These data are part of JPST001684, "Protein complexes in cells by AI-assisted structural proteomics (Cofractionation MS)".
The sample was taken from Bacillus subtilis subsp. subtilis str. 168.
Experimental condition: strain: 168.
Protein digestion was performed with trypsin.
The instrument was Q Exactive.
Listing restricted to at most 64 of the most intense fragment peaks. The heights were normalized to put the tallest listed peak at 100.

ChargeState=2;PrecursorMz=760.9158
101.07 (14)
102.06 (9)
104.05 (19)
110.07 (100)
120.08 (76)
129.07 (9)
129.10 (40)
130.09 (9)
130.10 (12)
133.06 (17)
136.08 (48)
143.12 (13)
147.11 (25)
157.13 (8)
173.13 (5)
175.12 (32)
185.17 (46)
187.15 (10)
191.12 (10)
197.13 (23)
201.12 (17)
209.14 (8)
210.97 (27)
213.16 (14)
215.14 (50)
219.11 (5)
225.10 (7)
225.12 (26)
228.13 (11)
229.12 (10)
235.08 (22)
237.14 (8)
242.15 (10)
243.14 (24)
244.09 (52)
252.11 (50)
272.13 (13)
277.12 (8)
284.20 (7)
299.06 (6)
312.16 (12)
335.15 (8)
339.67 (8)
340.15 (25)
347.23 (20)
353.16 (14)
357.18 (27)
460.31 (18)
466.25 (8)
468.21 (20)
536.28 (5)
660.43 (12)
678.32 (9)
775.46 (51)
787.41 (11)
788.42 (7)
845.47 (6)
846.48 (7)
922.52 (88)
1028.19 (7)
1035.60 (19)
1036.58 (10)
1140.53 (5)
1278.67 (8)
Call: ELDQLFN(deam)SILSLK
Estimated confidence: confident, 99%
Modified residues: deamidation on N7
Error: +2.4 ppm
Intensity explained: 42%
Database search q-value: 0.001
Residues whose order the peaks leave open: E1-L2, D3-Q4, S8-I9, S11-L12
Matched peaks: {"imm Q": 101.07, "a1": 102.06, "imm F": 120.08, "y1-H2O": 129.10, "y1-NH3": 130.09, "y1": 147.11, "a2": 215.14, "b2-H2O": 225.12, "b2": 243.14, "b3-H2O": 340.15, "y3": 347.23, "LDQ internal": 357.18, "y4": 460.31, "b4-H2O": 468.21, "y6": 660.43, "y7": 775.46, "y8": 922.52, "y9": 1035.60}